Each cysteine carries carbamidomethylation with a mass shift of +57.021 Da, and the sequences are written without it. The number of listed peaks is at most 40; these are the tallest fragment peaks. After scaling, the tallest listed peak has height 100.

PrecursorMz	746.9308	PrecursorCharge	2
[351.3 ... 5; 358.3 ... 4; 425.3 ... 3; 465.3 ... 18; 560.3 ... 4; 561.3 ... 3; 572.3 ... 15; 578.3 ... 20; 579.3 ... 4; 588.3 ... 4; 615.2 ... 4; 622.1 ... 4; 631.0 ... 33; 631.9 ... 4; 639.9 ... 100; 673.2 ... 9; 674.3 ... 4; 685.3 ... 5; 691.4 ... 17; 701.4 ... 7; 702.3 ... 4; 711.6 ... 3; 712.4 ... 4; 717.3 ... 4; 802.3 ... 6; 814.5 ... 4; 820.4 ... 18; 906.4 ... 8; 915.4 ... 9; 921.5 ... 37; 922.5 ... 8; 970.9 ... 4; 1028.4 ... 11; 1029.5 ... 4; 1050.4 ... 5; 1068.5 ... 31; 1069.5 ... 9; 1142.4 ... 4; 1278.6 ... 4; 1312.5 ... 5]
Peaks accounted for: 351.3 is y3 | 465.3 is y4 | 578.3 is y5 | 691.4 is y6 | 820.4 is y7 | 921.5 is y8 | 1068.5 is y9 | 1278.6 is y11 | 639.9 is y11^2+ | 425.3 is b4 | 572.3 is b5 | 673.2 is b6 | 802.3 is b7 | 915.4 is b8 | 1028.4 is b9 | 1142.4 is b10 | 1312.5 is b12 | 560.3 is y5-H2O | 631.0 is y11-H2O^2+ | 579.3 is y5 isotope | 922.5 is y8 isotope | 1029.5 is b9 isotope | 1069.5 is y9 isotope
Best candidate: VDPLFTELLNGIR(+6.02)
Match confidence: 99%
Next best: none found
PTMs: a heavy SILAC label on R13
Elemental formula: C62[13C]6H111N17O20
Mass error: +5.2 ppm
Bonds covered: 9 of 12
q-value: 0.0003
Protein match: Stalled ribosome sensor GCN1 (GCN1, Q92616)
Protein positions: 2381-2393
Protein's organism: Homo sapiens
Measured neutral mass: 1491.847 Da

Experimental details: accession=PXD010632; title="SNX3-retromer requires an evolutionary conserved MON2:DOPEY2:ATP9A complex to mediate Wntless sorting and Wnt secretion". Sample species: Homo sapiens. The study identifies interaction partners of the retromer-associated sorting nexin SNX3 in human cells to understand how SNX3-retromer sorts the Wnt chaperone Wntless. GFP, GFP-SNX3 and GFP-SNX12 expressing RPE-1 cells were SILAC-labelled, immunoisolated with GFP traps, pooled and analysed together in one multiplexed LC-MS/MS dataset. Recorded for this sample: strain: RPE-1; material: cell lysate; extract: GFP nanotrap immunoprecipitation; silac channels: GFP (light), GFP-SNX3 (medium), GFP-SNX12 (heavy). The protease used was trypsin. Fragment spectra were generated by CID and measured on LTQ Orbitrap Velos. MS2 resolution: low (0.5 m/z tolerance).